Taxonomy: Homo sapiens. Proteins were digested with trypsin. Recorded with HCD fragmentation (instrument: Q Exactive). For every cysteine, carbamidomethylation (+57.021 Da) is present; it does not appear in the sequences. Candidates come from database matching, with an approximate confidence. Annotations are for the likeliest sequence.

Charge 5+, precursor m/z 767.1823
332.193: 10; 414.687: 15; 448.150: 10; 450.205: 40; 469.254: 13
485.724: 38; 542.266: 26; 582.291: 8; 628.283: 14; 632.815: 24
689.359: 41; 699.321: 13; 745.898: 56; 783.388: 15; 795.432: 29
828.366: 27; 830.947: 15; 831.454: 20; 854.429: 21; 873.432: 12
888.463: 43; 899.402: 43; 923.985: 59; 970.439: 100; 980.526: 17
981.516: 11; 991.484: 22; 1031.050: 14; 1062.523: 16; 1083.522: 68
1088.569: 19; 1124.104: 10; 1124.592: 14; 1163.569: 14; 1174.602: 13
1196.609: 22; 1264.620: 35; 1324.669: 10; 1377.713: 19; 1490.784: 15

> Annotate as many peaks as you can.
y3: 332.193
y4: 469.254
y6: 783.388
y7: 854.429
y8: 991.484
y9: 1062.523
y10: 1163.569
y10++: 582.291
y11: 1264.620
y11++: 632.815
y12: 1377.713
y12++: 689.359
y13: 1490.784
y13++: 745.898
y14++: 795.432
y15++: 830.947
y16++: 888.463
y17++: 923.985
y18++: 980.526
y19++: 1031.050
y20++: 1088.569
y22++: 1174.602
b6: 628.283
b7: 699.321
b8: 828.366
b8++: 414.687
b9: 899.402
b9++: 450.205
b10: 970.439
b10++: 485.724
b11: 1083.522
b11++: 542.266
b12: 1196.609
b13: 1324.669
internal CTAD: 448.150
y15++ M+1: 831.454

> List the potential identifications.
AAGHYQAEAALLQCTADTLADAVLITTAHAWQHQGK - 99%

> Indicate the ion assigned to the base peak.
The ion observed at m/z 970.439 is b10. It represents the first 10 residues (AAGHYQAEAA), charge 1+.

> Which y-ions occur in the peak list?
y3, y4, y6, y7, y8, y9, y10, y11, y12, y13, y14, y15, y16, y17, y18, y19, y20 and y22.